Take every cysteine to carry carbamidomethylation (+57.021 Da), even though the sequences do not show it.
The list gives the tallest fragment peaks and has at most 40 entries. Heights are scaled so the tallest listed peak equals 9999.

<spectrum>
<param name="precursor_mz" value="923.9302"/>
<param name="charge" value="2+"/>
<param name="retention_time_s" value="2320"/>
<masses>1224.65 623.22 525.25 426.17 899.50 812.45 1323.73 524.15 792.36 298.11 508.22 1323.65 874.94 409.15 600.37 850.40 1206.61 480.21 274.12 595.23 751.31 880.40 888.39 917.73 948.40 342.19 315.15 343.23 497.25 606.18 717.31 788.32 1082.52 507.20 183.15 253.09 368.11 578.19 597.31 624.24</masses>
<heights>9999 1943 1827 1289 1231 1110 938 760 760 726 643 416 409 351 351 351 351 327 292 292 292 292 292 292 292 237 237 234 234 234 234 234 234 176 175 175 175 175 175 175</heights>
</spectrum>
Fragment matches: y3 +PVK at 343.23, y6 +LGS at 600.37, y8 +PD at 812.45, y9 +S at 899.50, y12 +PEV at 1224.65, y13 +V at 1323.73, b4 at 524.15, b5 +V at 623.22, b8 +PEV at 948.40, y12-H2O at 1206.61, b3-H3PO4 at 298.11, b4-H3PO4 at 426.17, b5-H3PO4 at 525.25, b8-H3PO4 at 850.40, a5 at 595.23, parent-H3PO4(2+) at 874.94
Peptide call: S(ph)NNQVPEVSPDLGSPVK
Certainty: 90%
Other contenders: -
Elemental formula: C75H124N21O31P
Calculated monoisotopic mass: 1845.8510 Da
Precursor mass error: -2.8 ppm
Bond coverage: 6 of 16
Stretches of unproven order: S1-Q4, P6-V8, P10-D11, L12-S14, P15-K17

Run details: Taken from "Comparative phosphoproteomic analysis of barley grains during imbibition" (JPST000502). The protein sample was treated with trypsin for digestion. Recorded on TripleTOF 5600.